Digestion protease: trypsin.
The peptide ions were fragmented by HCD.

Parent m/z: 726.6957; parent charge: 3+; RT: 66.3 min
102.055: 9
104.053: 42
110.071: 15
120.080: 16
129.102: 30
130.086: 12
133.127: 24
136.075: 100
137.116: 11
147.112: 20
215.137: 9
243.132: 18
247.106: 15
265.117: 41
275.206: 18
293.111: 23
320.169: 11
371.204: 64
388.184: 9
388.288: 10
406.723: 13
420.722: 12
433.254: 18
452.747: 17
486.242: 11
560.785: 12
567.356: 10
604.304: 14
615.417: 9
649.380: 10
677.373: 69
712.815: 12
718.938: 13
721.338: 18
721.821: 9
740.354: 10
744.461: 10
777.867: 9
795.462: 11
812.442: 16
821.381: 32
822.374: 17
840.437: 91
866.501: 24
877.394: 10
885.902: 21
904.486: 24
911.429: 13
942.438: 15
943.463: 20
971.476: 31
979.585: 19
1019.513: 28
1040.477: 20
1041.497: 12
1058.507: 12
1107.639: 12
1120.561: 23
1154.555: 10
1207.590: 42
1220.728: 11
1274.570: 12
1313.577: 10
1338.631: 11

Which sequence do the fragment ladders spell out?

The 3+ precursor ion, m/z 726.6957, has neutral mass 2177.065 Da.

y series, read from the C-terminus, starting from water plus a proton (19.018):
y1 147.112: +128.094 = K
y2 275.206: +128.094 = K
y3 388.288: +113.082 = L/I
y5 615.417: +227.129 = a gap consistent with A + R, or L/I + N, or Q + V
y6 744.461: +129.044 = E
y7 904.486: +160.025 = C(+57.02)
y8 1019.513: +115.027 = D
y9 1120.561: +101.048 = T
y10 1207.590: +87.029 = S
y11 1338.631: +131.041 = M
Gap between the last y ion and the whole peptide (MH+): 839.44 = an unread stretch

The b ladder begins at 1.007 (a proton) and is read from the N-terminus:
b2 320.169: +319.162 = a gap consistent with R + Y
b3 433.254: +113.085 = L/I
b5 677.373: +244.119 = a gap consistent with F + P, or L/I + M
b6 840.437: +163.064 = Y
b7 971.476: +131.039 = M
b8 1058.507: +87.031 = S
b10 1274.570: +216.063 = a gap consistent with D + T, or E + S

From these steps alone: [319.162]L[244.119]YMSTDC[+57.0215]E[227.129]LKK. Any L could be I.

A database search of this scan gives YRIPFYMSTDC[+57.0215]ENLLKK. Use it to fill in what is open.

YR weighs 319.164, for the gap of 319.162.
PF weighs 244.121, for the gap of 244.119.
NL weighs 227.127, for the gap of 227.129.
Peptide mass: 2177.065 Da (calculated).

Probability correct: 0.99
Labelled peaks:
147.112	y1
275.206	y2
388.288	y3
615.417	y5
744.461	y6
904.486	y7
452.747	y7^2
1019.513	y8
1120.561	y9
560.785	y9^2
1207.590	y10
604.304	y10^2
1338.631	y11
320.169	b2
433.254	b3
677.373	b5
840.437	b6
420.722	b6^2
971.476	b7
486.242	b7^2
1058.507	b8
1274.570	b10
129.102	y1-H2O
130.086	y1-NH3
649.380	a5
812.442	a6
102.055	Imm-E
104.053	Imm-M
120.080	Imm-F
136.075	Imm-Y